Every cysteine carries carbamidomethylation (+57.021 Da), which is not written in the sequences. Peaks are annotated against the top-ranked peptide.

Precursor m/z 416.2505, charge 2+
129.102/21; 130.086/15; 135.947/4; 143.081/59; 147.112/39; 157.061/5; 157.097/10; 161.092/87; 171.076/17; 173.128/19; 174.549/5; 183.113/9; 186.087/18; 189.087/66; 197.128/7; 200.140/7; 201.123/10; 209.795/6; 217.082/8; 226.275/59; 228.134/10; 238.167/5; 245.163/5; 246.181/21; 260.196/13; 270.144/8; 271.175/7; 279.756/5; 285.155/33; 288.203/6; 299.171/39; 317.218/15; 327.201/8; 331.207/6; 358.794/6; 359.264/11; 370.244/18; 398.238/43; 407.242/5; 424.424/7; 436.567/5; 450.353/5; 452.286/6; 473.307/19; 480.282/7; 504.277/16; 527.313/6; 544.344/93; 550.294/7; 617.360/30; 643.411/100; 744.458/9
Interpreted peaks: y1 (147.112) | y2 (246.181) | y3 (359.264) | y4 (473.307) | y5 (544.344) | y6 (643.411) | y7 (744.458) | b2 (189.087) | y1-18 (129.102) | y1-17 (130.086) | y5-17 (527.313) | b2-18 (171.076) | b3-18 (270.144) | a2 (161.092) | prec-18(2+) (407.242) | internal TV-28 (173.128) | internal TV-18 (183.113) | internal AN (186.087) | internal NL-28 (200.140) | internal TV (201.123) | internal NL (228.134) | internal VAN (285.155) | internal ANL (299.171) | internal NLV (327.201) | internal VANL (398.238)
Peptide candidates:
1. STVANLVK (99%)
Molecular formula: C36H66N10O12
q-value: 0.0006
Source protein: ATP synthase subunit alpha (atpA, Q96550)
Taxon: Chlamydomonas reinhardtii
Neutral mass: 830.486 Da
Order not shown by the fragments: none

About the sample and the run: Species in the dataset: Synechocystis sp. PCC 6803 and Chlamydomonas reinhardtii. Recorded for this sample: extract: co-immunoprecipitation eluate, in-gel trypsin digest. The sample was digested using trypsin. Spectra were acquired by HCD fragmentation.